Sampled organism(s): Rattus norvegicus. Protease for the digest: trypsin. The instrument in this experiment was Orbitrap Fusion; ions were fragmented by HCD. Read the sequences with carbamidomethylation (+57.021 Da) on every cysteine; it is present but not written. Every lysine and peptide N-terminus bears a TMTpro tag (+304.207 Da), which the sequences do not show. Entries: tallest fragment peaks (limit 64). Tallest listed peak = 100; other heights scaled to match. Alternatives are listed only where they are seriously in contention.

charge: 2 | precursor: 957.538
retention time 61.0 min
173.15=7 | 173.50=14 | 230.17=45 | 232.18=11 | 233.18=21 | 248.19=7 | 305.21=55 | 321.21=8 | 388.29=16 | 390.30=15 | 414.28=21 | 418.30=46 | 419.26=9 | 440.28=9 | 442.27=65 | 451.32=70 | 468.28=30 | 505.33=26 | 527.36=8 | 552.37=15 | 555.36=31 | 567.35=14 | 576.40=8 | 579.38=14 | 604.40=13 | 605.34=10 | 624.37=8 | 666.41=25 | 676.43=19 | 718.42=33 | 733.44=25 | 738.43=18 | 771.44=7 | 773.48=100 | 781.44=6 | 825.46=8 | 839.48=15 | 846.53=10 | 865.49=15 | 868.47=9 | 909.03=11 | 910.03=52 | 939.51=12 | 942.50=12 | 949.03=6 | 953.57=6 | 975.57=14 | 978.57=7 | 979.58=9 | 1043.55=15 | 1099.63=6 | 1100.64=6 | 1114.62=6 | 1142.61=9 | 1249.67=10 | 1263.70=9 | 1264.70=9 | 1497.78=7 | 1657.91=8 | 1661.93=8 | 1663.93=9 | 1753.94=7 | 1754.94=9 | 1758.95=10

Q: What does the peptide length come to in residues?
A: Its length is 12 residues.

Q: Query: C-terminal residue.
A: That is lysine (K).

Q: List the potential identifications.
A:
1) LSVELEASDSQK - 99%

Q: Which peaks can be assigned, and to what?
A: y1 = 451.32 | y2 = 579.38 | y3 = 666.41 | y4 = 781.44 | y5 = 868.47 | y6 = 939.51 | b1 = 418.30 | b2 = 505.33 | b3 = 604.40 | b4 = 733.44 | b5 = 846.53 | b6 = 975.57 | a1 = 390.30 | a3 = 576.40 | whole tag = 305.21
Likely co-fragmented peptide: YVGFGNTVPPQK/2 at m/z 958.05, with b2 = 567.35 | b3 = 624.37 | y3 = 676.43 | b4 = 771.44 | y4 = 773.48 | b6 = 942.50 | b7 = 1043.55 | b8 = 1142.61